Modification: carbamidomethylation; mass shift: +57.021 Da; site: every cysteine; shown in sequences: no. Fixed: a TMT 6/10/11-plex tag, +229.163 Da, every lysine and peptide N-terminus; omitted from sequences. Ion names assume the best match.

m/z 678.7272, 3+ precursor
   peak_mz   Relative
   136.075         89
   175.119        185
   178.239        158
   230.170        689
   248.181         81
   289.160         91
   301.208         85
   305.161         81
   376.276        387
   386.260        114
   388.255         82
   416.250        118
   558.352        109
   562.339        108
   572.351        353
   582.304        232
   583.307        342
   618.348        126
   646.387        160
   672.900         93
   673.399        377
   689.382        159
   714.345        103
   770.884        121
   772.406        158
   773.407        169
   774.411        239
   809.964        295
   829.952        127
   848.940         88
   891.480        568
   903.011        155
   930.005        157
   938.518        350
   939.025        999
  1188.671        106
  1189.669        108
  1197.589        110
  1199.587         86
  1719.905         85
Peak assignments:
tag ion	230.170
y6+	891.480
y1+	376.276
y8++	673.399
b6++	572.351
y11++	809.964
b4+	689.382
b11++	829.952
b3+	618.348
b1+	416.250
y3+	562.339
a1+	388.255
Possible identities:
* WTTAPKPTMADK [99%]
Mods: only the fixed ones
Calculated mass: 2033.1588 Da
Error: +0.5 ppm
Backbone bonds with an ion: 6 of 11
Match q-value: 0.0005
Neutral mass: 2033.160 Da

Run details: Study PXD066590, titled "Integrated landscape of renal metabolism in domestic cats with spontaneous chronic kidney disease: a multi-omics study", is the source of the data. organism=Felis catus. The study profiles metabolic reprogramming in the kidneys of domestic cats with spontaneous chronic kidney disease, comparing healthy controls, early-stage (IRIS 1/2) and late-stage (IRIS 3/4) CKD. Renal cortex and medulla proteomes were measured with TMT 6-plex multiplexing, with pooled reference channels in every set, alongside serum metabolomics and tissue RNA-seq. Enzyme used for proteolysis: trypsin. Measurements were performed with Orbitrap Fusion Lumos as the instrument.